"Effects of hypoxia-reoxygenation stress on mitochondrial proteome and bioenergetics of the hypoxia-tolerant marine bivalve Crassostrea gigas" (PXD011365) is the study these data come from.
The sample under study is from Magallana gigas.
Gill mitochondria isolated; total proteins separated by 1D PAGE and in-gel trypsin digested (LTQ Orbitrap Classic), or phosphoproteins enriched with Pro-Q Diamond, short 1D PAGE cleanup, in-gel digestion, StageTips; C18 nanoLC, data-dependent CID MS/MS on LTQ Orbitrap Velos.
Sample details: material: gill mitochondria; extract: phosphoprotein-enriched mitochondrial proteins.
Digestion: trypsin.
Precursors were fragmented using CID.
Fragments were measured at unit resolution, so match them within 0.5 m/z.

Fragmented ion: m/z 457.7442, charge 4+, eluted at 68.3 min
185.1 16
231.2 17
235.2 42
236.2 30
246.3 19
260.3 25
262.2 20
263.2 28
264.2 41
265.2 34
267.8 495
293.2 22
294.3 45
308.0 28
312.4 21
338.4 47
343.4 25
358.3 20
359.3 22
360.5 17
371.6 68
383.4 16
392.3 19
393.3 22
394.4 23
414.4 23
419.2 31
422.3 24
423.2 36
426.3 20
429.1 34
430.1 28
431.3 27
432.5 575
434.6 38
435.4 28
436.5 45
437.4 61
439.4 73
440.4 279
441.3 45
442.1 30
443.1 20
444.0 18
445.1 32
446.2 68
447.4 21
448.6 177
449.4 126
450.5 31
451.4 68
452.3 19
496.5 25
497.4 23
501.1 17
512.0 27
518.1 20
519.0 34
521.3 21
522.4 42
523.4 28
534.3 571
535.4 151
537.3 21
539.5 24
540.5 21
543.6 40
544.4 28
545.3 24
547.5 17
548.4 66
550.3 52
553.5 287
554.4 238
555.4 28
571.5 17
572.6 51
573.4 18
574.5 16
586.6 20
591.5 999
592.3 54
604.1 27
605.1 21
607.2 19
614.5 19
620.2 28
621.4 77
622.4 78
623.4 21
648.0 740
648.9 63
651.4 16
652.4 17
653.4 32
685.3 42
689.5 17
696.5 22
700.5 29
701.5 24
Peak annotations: 437.4 -> y3+ +VYR, 534.3 -> y4+ +P, 267.8 -> y4++, 553.5 -> y9++, 591.5 -> b10++, 648.0 -> b11++ +I, 432.5 -> b11+++, 535.4 -> y4+ iso1
Putative IDs:
1. KEDRPPTDEIIPVYR (prob. 70%)
Measured neutral mass: 1826.948 Da